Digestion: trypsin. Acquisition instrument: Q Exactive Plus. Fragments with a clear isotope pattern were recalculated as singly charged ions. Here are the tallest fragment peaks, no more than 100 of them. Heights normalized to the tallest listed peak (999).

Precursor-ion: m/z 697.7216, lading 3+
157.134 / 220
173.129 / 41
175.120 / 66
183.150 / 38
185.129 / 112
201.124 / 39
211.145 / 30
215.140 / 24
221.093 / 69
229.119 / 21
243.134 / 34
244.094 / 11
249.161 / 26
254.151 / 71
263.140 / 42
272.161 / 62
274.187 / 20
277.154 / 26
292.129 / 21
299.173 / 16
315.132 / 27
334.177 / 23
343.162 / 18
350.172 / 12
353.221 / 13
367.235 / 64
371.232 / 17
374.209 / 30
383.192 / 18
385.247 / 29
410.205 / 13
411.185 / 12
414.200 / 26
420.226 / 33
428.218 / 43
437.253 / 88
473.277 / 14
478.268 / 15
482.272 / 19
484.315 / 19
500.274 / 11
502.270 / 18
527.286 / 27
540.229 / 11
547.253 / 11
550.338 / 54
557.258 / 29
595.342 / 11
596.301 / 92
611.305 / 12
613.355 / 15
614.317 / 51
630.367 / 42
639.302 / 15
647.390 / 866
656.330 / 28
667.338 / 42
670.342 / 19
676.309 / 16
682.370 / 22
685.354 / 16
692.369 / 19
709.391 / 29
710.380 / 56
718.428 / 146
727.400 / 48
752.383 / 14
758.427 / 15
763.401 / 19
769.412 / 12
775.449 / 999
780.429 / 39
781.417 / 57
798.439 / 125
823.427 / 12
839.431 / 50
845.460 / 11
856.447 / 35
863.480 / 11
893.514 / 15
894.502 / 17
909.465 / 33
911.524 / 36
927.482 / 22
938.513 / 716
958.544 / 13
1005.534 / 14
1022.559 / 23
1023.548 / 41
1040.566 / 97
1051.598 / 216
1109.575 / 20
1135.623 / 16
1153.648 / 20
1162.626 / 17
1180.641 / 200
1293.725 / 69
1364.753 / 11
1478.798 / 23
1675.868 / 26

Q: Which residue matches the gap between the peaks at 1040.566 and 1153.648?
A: Gap of 113.082 observed, consistent with residue mass 113.084 for leucine or isoleucine (L/I).

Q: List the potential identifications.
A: AISIVENALEIYGAPIYVR
How sure: 0.99

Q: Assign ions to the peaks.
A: 775.449 y7+ | 647.390 y5+ | 938.513 y8+ | 157.134 a2+ | 1051.598 y9+ | 1180.641 y10+ | 718.428 y6+ | 798.439 b8+ | 185.129 b2+ | 1040.566 b10+ | 437.253 y3+ | 254.151 b3-H2O+ | 221.093 int. YG | 1293.725 y11+ | 175.120 y1+ | 367.235 b4-H2O+ | 272.161 b3+ | 781.417 b8-NH3+ | 710.380 b7-NH3+ | 550.338 y4+ | 727.400 b7+ | 428.218 int. ENAL | 630.367 y5-NH3+ | 263.140 int. YV | 173.129 int. IS-CO | 1023.548 b10-NH3+ | 780.429 b8-H2O+ | 201.124 int. IS | 183.150 int. PI-CO | 911.524 b9+ | 243.134 int. LE | 420.226 y3-NH3+ | 374.209 int. PIY | 211.145 int. PI | 709.391 b7-H2O+ | 385.247 b4+ | 315.132 int. ENA | 414.200 int. VENA | 249.161 int. IY-CO | 277.154 int. IY | 215.140 int. LE-CO | 334.177 int. IYG | 1022.559 b10-H2O+ | 1478.798 y13+ | 292.129 int. YGA | 229.119 int. VE | 274.187 y2+ | 1153.648 b11+ | 484.315 b5+ | 343.162 int. VEN | 1162.626 y10-H2O+ | 894.502 b9-NH3+ | 299.173 int. NAL | 613.355 b6+ | 758.427 y7-NH3+ | 893.514 b9-H2O+ | 473.277 int. PIYV | 244.094 int. EN | 1364.753 y12+ | 595.342 b6-H2O+

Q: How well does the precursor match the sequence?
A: The calculated m/z comes out at 697.7210, for an error of +0.8 ppm.